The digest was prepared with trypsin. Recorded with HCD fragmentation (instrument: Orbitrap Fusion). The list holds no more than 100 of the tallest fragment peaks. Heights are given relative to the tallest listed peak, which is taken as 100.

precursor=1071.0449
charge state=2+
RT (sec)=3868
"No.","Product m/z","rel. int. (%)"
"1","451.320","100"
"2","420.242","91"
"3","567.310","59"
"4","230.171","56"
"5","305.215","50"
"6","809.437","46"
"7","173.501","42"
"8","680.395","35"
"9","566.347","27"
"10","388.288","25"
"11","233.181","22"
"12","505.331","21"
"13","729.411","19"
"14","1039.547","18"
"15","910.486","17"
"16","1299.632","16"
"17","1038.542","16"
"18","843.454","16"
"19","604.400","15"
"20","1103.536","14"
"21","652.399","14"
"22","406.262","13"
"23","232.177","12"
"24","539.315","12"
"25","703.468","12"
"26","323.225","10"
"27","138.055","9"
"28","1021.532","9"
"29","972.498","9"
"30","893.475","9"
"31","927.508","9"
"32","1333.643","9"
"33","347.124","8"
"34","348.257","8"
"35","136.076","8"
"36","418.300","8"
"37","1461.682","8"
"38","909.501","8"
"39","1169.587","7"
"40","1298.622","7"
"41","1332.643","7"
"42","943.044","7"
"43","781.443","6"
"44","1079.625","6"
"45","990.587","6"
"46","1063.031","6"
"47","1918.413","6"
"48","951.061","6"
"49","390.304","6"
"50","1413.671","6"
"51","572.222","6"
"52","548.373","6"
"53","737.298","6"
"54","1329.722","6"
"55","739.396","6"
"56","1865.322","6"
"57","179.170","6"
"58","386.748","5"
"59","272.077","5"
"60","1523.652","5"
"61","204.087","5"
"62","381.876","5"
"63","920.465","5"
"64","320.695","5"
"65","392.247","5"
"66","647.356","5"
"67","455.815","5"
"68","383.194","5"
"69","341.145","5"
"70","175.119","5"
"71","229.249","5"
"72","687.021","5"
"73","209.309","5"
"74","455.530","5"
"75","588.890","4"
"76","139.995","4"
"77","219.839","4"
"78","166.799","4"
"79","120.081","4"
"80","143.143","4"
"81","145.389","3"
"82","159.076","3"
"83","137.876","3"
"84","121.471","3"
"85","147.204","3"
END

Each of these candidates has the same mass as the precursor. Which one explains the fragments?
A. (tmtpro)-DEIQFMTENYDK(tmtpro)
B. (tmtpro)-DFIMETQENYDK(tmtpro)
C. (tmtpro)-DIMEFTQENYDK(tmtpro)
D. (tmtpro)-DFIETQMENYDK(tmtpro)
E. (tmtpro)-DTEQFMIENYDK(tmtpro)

Answer D: (tmtpro)-DFIETQMENYDK(tmtpro). Matches (b and y ions) = 8 for A, 11 for B, 8 for C, 16 for D and 8 for E.

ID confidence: 99%
Peak labels: imm F (120.081) | imm Y (136.076) | intact tag (305.215) | a1 (392.247) | b1 (420.242) | y1 (451.320) | a2 (539.315) | y2 (566.347) | b2 (567.310) | a3 (652.399) | b3 (680.395) | y3 (729.411) | a4 (781.443) | b4 (809.437) | y4 (843.454) | b5 (910.486) | y5 (972.498) | b6 (1038.542) | b6 isotope (1039.547) | y6 (1103.536) | b7 (1169.587) | b8 (1298.622) | y8 (1332.643) | y8 isotope (1333.643) | y9 (1461.682)